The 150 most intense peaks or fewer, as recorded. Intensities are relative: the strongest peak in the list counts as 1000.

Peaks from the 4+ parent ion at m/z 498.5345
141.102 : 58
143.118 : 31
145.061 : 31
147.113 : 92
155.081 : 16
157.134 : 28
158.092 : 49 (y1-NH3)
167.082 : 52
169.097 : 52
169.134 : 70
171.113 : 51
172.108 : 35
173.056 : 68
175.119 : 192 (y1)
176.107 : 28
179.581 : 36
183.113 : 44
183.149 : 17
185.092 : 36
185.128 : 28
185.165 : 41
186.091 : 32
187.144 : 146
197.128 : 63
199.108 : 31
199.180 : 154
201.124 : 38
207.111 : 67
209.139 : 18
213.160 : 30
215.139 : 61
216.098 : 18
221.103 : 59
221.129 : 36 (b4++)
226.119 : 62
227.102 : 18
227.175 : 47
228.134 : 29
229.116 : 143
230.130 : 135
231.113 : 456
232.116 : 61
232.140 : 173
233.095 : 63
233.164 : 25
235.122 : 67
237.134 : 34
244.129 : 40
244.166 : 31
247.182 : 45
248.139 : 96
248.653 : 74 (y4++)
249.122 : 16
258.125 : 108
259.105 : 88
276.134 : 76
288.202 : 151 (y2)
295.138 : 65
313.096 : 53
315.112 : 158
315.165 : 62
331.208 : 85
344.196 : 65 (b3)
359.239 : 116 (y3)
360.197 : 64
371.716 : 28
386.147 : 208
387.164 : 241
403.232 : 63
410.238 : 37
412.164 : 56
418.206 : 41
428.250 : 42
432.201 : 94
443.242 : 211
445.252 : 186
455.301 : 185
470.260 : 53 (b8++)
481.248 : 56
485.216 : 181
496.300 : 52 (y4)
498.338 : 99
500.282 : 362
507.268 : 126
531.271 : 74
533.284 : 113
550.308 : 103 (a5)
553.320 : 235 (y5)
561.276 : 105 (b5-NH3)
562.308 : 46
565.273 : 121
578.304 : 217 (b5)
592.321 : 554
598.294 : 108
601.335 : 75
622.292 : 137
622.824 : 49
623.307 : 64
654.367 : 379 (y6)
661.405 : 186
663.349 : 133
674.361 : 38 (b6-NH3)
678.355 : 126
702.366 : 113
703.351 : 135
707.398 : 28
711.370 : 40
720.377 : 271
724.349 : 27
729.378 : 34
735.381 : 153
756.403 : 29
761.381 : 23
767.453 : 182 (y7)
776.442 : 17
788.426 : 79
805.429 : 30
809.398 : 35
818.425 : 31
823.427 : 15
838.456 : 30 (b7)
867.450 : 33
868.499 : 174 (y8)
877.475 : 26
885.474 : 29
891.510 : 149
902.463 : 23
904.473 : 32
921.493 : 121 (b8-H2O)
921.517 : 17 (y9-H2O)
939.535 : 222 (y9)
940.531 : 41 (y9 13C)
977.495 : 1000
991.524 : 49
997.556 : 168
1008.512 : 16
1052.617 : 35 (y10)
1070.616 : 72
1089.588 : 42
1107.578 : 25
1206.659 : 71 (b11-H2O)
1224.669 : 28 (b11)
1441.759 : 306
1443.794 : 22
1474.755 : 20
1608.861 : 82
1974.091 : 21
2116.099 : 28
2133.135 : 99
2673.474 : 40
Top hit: KTNPHIFTIATLTGHAIR, probability 0.99
Modified residues: none | Theoretical neutral mass: 1990.1112 Da | Precursor mass error: -1.2 ppm | Backbone bonds with an ion: 14 of 17 | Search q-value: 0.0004 | Protein match: Cytosol aminopeptidase domain-containing protein (NEMVEDRAFT_v1g189660, A7SGM8) | Species: Nematostella vectensis | Observed mass: 1990.109 Da

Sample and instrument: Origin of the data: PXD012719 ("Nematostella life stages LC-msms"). The analysed material came from Nematostella vectensis. The protein sample was treated with trypsin for digestion. Instrument used: Q Exactive. Fragment peaks have been charge-reduced to 1+ wherever their charge could be determined.